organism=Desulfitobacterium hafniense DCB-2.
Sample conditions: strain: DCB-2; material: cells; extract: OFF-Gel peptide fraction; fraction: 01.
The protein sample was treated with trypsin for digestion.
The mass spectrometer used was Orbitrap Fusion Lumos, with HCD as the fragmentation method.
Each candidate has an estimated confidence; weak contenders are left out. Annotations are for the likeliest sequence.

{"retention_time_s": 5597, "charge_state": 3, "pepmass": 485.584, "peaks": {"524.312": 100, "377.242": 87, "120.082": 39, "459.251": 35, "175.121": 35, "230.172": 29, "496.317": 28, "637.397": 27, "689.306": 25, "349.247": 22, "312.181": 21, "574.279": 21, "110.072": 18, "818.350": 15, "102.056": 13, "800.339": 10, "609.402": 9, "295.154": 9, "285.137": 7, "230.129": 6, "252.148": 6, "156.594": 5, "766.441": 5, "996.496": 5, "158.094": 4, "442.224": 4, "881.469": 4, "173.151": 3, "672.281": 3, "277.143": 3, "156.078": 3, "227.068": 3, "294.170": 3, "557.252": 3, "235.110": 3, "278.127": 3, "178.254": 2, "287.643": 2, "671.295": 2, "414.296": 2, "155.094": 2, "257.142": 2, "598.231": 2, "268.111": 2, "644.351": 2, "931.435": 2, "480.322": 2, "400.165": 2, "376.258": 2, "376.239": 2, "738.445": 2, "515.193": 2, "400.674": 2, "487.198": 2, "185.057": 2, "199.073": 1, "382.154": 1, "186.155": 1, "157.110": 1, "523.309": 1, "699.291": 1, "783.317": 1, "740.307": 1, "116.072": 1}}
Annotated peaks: 175.121 [y(1)], 312.181 [y(2)], 156.594 [y(2)++], 459.251 [y(3)], 230.129 [y(3)++], 574.279 [y(4)], 287.643 [y(4)++], 689.306 [y(5)], 818.350 [y(6)], 931.435 [y(7)], 377.242 [b(1)], 524.312 [b(2)], 637.397 [b(3)], 766.441 [b(4)], 881.469 [b(5)], 996.496 [b(6)], 157.110 [y(1)-H2O], 158.094 [y(1)-NH3], 294.170 [y(2)-H2O], 295.154 [y(2)-NH3], 442.224 [y(3)-NH3], 557.252 [y(4)-NH3], 671.295 [y(5)-H2O], 672.281 [y(5)-NH3], 800.339 [y(6)-H2O], 400.674 [y(6)-H2O++], 349.247 [a(1)], 496.317 [a(2)], 609.402 [a(3)], 738.445 [a(4)], 257.142 [FH-CO internal], 285.137 [FH internal], 400.165 [DFH internal], 515.193 [DDFH internal], 102.056 [immonium E], 110.072 [immonium H], 120.082 [immonium F], 230.172 [cleaved tag]
Call: (tmt)-FFLEDDFHR
Posterior probability: 99%
Competing matches: none found
Modifications: a TMT 6/10/11-plex tag on the N-terminus; Molecular formula: C66[13C]4H96N15[15N]O18; Monoisotopic mass: 1453.7193 Da; Matched intensity: 92%; Bond coverage: 8 of 8; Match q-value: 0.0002; Species: Desulfitobacterium hafniense; Stretches of unproven order: none